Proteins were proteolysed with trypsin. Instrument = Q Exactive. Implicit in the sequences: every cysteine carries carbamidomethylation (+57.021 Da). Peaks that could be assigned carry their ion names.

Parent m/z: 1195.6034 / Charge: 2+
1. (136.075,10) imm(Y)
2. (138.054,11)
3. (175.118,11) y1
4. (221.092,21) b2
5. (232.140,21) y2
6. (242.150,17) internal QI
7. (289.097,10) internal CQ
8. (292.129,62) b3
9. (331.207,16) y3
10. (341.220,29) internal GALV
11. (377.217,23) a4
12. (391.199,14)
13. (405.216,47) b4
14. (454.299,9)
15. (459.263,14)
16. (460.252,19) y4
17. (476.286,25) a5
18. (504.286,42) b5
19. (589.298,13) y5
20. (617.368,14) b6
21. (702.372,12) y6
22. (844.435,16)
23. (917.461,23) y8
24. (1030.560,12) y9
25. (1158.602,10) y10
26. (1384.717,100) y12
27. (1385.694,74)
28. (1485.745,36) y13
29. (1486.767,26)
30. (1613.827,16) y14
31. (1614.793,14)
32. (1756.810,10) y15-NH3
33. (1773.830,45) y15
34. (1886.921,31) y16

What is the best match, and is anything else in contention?
YGALVICQTPEQITNLEEVGR
Confidence: near certain
Competing matches: none found

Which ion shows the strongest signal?
The ion y12 accounts for m/z 1384.717: the last 12 residues (PEQITNLEEVGR), charge 1+.

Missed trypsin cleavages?
Zero missed sites.